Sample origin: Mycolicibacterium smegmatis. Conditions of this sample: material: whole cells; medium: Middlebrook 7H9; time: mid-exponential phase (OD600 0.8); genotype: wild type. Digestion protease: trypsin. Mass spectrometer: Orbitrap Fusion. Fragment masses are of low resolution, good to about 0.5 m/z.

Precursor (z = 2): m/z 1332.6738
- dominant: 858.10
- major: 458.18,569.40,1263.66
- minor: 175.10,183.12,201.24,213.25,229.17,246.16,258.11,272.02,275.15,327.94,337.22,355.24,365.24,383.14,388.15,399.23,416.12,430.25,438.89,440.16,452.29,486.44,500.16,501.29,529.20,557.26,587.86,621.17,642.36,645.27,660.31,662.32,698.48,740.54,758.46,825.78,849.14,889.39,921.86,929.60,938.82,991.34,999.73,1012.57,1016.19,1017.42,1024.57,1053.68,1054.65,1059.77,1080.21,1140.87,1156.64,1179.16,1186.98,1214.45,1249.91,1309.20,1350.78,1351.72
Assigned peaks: 175.10 (y1 +R), 246.16 (y2 +A), 569.40 (y5 +PLI), 698.48 (y6 +E), 1053.68 (y9 +PEE), 1263.66 (y11 +PL), 1350.78 (y12 +S), 858.10 (y16^2), 258.11 (b3 +VAS), 458.18 (b5 +AE), 557.26 (b6 +V), 440.16 (b5-H2O), 430.25 (a5), 529.20 (a6), 1351.72 (y12 isotope)
Candidate: VASAEVYDDPPGLSPLPEEEPLIAR
Chance of being right: 90%
Lower-ranked matches: n/a
Chemical formula: C119H186N28O41; Precursor error: +0.0 ppm; Explained intensity: 39%; Backbone bonds with an ion: 11 of 24; Protein: 4-phosphopantetheinyl transferase (MSMEI_2585, I7FJX6); Neutral mass: 2663.333 Da; Residues the ladder does not order: V1-S3, A4-E5, Y7-D9, P10-L13, P15-L16, P17-E19, P21-I23